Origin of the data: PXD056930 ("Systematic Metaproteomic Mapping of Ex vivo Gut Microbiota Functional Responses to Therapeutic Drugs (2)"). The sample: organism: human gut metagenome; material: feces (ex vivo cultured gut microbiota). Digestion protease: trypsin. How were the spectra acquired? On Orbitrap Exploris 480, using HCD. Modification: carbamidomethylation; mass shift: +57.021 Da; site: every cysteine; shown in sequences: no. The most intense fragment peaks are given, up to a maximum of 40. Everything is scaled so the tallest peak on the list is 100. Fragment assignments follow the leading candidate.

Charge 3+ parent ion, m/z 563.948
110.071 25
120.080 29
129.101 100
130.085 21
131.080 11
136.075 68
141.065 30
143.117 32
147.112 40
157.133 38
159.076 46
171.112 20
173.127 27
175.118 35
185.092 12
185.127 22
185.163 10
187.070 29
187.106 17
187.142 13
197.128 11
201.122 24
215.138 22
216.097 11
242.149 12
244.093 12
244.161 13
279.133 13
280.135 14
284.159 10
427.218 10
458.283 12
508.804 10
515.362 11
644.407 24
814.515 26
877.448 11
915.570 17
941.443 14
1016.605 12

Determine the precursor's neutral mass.
From (m/z − 1.00728) × 3 we get 1688.822 Da.

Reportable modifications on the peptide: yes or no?
No, there is none to report.

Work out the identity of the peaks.
175.118 -> y1 +R; 515.362 -> y4 +IVK; 644.407 -> y5 +E; 814.515 -> y7 +GI; 458.283 -> y8 2+ +T; 1016.605 -> y9 +T; 508.804 -> y9 2+; 187.070 -> b2 +GE; 159.076 -> a2

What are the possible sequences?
{"GENEDETTGIEIVKR": "very high"}

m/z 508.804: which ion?
The ion y9 2+ gives the peak at m/z 508.804; it corresponds to the last 9 residues (TTGIEIVKR), charge 2+.

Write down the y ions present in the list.
y1, y4, y5, y7, y8 and y9.

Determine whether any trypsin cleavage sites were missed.
The sequence shows 1: after K14.

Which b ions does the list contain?
b2.